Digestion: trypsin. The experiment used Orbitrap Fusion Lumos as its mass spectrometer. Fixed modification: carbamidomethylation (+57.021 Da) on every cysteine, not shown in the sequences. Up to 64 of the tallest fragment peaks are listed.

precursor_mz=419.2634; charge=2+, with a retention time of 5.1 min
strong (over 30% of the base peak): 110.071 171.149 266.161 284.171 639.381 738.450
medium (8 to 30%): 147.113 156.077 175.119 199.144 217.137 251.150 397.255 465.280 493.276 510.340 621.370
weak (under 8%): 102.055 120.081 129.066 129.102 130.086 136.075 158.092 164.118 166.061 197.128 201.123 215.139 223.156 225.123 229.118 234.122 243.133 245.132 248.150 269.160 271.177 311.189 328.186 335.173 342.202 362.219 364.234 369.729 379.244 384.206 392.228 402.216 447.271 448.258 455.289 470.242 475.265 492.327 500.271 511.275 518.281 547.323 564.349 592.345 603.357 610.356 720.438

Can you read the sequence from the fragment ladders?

A precursor at m/z 419.2634 with charge 2+ means a neutral mass of 836.512 Da.

y series, C-terminal end first, starting from the mass of water plus a proton (19.018):
y1 147.113: +128.095 = K
y2 284.171: +137.058 = H
y3 397.255: +113.084 = L/I
y4 510.340: +113.085 = L/I
y5 639.381: +129.041 = E
y6 738.450: +99.069 = V
MH+ exceeds the last y ion by 99.07, corresponding to V

b ions: N-terminus first, starting mass one proton (1.007):
b2 199.144: +198.137 = perhaps V + V
b3 328.186: +129.042 = E

The matching peptide is VVEILHK; 836.512 Da is its calculated mass. Telling L from I takes more than these masses.

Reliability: very likely
Also possible: VVELLHK [long shot]
Fragment ions for the leading candidate: y1 at 147.113 | y2 at 284.171 | y3 at 397.255 | y4 at 510.340 | y5 at 639.381 | y6 at 738.450 | y6++ at 369.729 | b2 at 199.144 | b3 at 328.186 | y1-H2O at 129.102 | y1-NH3 at 130.086 | y2-H2O at 266.161 | y3-H2O at 379.244 | y4-H2O at 492.327 | y5-H2O at 621.370 | y5-H2O++ at 311.189 | y6-H2O at 720.438 | a2 at 171.149 | VE-CO internal at 201.123 | EI-CO internal at 215.139 | LH-CO internal at 223.156 | EI-H2O internal at 225.123 | VE internal at 229.118 | EI internal at 243.133 | LH internal at 251.150 | VEI internal at 342.202 | ILH internal at 364.234 | VEIL internal at 455.289 | EILH internal at 493.276 | imm E at 102.055 | imm H at 110.071